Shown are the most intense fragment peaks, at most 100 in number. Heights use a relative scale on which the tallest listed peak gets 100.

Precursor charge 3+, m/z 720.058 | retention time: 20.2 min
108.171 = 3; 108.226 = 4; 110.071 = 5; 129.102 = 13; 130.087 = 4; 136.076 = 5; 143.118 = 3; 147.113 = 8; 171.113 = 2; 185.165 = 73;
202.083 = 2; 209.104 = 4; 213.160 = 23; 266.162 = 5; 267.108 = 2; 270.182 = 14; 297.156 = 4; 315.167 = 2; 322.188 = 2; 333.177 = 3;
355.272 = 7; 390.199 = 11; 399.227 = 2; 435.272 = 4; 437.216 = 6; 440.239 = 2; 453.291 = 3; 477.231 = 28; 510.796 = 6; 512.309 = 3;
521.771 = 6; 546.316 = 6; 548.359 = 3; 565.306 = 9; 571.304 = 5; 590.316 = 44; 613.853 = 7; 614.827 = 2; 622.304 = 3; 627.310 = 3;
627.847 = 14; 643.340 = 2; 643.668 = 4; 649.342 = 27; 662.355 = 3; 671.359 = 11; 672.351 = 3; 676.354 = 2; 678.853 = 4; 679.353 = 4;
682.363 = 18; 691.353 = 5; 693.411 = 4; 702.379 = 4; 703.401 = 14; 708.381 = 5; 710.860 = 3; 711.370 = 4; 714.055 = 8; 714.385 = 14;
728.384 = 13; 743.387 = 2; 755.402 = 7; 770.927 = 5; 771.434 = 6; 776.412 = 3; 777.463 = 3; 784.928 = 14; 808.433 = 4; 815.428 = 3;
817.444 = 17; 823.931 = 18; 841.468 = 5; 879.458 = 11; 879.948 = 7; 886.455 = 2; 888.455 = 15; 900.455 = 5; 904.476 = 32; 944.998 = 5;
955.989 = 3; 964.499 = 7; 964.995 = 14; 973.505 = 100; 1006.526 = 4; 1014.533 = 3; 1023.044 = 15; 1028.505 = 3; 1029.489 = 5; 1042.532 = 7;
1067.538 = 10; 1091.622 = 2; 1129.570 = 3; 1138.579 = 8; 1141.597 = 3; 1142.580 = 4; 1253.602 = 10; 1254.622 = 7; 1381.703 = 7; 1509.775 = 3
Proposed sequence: LVGLEHKKDAYSNILSGGEK (very strong)
Calculated monoisotopic mass: 2157.1430 Da | Bonds covered: 18 of 19 | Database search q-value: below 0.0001 | From protein: ATP/GTP-binding site motif A (P-loop):ABC transporter:AAA ATPase (MMP1630, Q6LWS6) | Residues: 125-144 | Species: Methanococcus maripaludis | Precursor neutral mass: 2157.152 Da | Order not fixed by the main ion series: G18-E19
Labelled peaks:
m/z 110.071: immonium H
m/z 129.102: y1-18
m/z 130.087: y1-17
m/z 136.076: immonium Y
m/z 143.118: int. GL-28
m/z 147.113: y1
m/z 171.113: int. GL
m/z 185.165: a2
m/z 202.083: int. SN
m/z 213.160: b2
m/z 266.162: int. HK
m/z 267.108: int. EH
m/z 270.182: b3
m/z 315.167: y3-18
m/z 333.177: y3
m/z 390.199: y4
m/z 399.227: int. VGLE
m/z 437.216: int. GLEH
m/z 477.231: y5
m/z 510.796: b9^2+
m/z 512.309: b5
m/z 546.316: b10^2+
m/z 590.316: y6
m/z 627.310: y12^2+
m/z 627.847: b11^2+
m/z 649.342: y18^3+
m/z 662.355: b12-18^2+
m/z 671.359: b12^2+
m/z 682.363: y19^3+
m/z 691.353: y13^2+
m/z 703.401: y7
m/z 714.055: precursor-18^3+
m/z 714.385: precursor-17^3+
m/z 728.384: b13^2+
m/z 755.402: y14^2+
m/z 776.412: b14-17^2+
m/z 777.463: b7
m/z 784.928: b14^2+
m/z 817.444: y8
m/z 823.931: y15^2+
m/z 841.468: b15^2+
m/z 888.455: y16^2+
m/z 904.476: y9
m/z 944.998: y17^2+
m/z 964.499: y18-18^2+
m/z 964.995: y18-17^2+
m/z 973.505: y18^2+
m/z 1006.526: b19^2+
m/z 1014.533: y19-17^2+
m/z 1023.044: y19^2+
m/z 1067.538: y10
m/z 1091.622: b10
m/z 1138.579: y11
m/z 1253.602: y12
m/z 1381.703: y13

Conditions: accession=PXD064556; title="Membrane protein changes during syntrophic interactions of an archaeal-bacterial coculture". Species listed for the study: Nitratidesulfovibrio vulgaris str. Hildenborough and Methanococcus maripaludis S2. Sample details: treatment: monoculture; material: whole cells; medium: CCMA medium, anaerobic, 37 °C; time: stationary phase. The protease here was trypsin. Fragmentation was carried out by HCD, with Orbitrap Exploris 480 as the instrument.